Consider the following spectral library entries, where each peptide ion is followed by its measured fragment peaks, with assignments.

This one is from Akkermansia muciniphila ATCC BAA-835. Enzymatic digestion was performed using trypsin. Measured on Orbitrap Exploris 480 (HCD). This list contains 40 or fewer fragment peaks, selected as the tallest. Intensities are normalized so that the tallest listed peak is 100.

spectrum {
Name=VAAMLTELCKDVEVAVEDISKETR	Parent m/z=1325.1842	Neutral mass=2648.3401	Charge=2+
m/z | INTENSITY % | annotation
:--- | :--- | :---
147.232 | 14 | 
147.249 | 29 | 
147.288 | 28 | 
147.305 | 58 | 
147.360 | 28 | 
175.119 | 14 | y1
242.150 | 31 | b3
276.166 | 39 | y2
373.190 | 21 | b4
387.203 | 15 | y3-H2O
405.209 | 16 | y3
486.273 | 17 | b5
569.312 | 17 | b6-H2O
620.337 | 32 | y5
698.353 | 23 | b7-H2O
716.364 | 30 | b7
733.421 | 74 | y6
829.452 | 19 | b8
848.447 | 33 | y7
932.461 | 15 | b9
977.492 | 41 | y8
1076.554 | 32 | y9
1082.545 | 18 | y19^2
1139.100 | 16 | 
1139.582 | 21 | 
1147.595 | 65 | y10
1175.583 | 49 | b11
1240.133 | 18 | y22^2
1246.663 | 41 | y11
1274.639 | 27 | b12
1316.178 | 44 | p-H2O^2
1316.678 | 100 | p-NH3^2
1375.709 | 45 | y12
1403.683 | 19 | b13
1474.775 | 41 | y13
1589.807 | 44 | y14
1717.896 | 18 | y15
1820.917 | 30 | y16
1821.892 | 25 | 
1933.972 | 14 | y17
}
P(correct): 99%